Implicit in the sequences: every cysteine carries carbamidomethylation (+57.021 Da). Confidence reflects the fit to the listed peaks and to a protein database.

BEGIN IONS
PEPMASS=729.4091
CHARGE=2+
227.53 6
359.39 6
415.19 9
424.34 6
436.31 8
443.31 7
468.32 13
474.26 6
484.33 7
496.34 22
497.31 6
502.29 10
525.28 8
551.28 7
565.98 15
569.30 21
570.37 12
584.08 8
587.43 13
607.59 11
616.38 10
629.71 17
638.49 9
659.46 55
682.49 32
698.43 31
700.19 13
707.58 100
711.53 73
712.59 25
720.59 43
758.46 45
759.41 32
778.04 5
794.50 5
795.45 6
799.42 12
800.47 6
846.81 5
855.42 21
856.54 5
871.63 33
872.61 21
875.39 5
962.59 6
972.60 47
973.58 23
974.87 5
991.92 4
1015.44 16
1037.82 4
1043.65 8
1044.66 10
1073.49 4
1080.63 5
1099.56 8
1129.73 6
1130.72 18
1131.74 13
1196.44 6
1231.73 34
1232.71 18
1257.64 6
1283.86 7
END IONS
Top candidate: [+26.0157]-TVTSATIVYHLAR
Estimated confidence: 0.85
Calculated mass: 1456.8038 Da
Precursor mass error: -0.1 ppm
Explained intensity: 52%
Bonds covered: 10 of 12
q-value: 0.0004
From protein: Regulator of nonsense transcripts 1 (UPF1, Q92900)
Protein positions: 510-522
Protein's organism: Homo sapiens
Residues whose order the peaks leave open: T1-V2, L11-A12
Marked peaks:
659.46	y(5)
972.60	y(8)
758.46	y(6)
720.59	precursor-H2O++
1231.73	y(11)
871.63	y(7)
682.49	b(7)-H2O
973.58	y(8) isotope
496.34	y(4)
569.30	b(6)-H2O
872.61	y(7) isotope
1232.71	y(11) isotope
1130.72	y(10)
565.98	y(10)++
1131.74	y(10) isotope
587.43	b(6)
468.32	b(5)-H2O
799.42	b(8)
616.38	y(11)++
415.19	b(4)
1043.65	y(9)
436.31	y(7)++
1099.56	b(10)
1283.86	b(12)
359.39	y(3)
962.59	b(9)
497.31	y(4) isotope
800.47	b(8) isotope

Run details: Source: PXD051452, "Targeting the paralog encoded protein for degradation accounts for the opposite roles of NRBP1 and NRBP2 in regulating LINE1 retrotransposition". The material is from Homo sapiens. Experimental condition: strain: MCF-7; material: cells; extract: immunoprecipitate, in-gel trypsin digest. The protein sample was treated with trypsin for digestion. Low-resolution MS/MS; allow 0.5 m/z on fragment masses.